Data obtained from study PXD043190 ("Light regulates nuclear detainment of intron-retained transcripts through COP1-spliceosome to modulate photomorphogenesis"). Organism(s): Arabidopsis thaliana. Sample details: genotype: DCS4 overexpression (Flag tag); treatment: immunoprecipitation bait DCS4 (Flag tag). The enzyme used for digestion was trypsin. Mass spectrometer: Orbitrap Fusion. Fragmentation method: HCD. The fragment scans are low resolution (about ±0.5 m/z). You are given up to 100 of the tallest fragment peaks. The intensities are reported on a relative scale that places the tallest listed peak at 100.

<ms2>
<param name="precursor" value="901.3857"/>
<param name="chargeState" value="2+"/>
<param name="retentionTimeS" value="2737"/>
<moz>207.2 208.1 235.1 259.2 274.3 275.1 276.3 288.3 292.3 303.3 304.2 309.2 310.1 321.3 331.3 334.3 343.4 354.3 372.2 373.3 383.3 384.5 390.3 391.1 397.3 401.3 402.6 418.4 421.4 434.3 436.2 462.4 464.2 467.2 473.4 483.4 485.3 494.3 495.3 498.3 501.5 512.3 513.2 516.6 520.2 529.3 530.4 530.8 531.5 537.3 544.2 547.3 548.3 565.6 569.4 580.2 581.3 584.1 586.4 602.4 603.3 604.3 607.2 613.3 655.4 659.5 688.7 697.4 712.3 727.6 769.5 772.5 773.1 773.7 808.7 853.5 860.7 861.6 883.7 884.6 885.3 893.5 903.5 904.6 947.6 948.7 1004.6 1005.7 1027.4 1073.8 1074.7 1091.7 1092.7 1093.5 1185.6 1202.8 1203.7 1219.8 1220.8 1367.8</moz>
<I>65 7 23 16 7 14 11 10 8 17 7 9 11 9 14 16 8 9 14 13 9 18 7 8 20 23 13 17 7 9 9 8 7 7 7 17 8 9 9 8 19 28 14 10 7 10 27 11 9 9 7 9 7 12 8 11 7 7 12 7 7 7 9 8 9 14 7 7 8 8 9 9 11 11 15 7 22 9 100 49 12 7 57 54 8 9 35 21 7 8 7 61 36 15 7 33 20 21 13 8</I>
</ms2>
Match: SFGGSFQSGSSNFDSYK (99%)
Mods: none
Chemical formula: C79H108N20O29
Theoretical neutral mass: 1800.7591 Da
Mass error: -1.3 ppm
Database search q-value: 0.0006
Observed mass: 1800.757 Da
Interpreted peaks: 207.2 -> a2; 235.1 -> b2; 274.3 -> b3-H2O; 292.3 -> b3; 310.1 -> y2; 321.3 -> a4; 331.3 -> b4-H2O; 397.3 -> y3; 418.4 -> b5-H2O; 436.2 -> b5; 495.3 -> y4-NH3; 512.3 -> y4; 659.5 -> y5; 727.6 -> y13²⁺; 860.7 -> y7; 861.6 -> y7+i; 947.6 -> y8; 1004.6 -> y9; 1005.7 -> y9+i; 1073.8 -> y10-H2O; 1091.7 -> y10; 1092.7 -> y10+i; 1219.8 -> y11; 1220.8 -> y11+i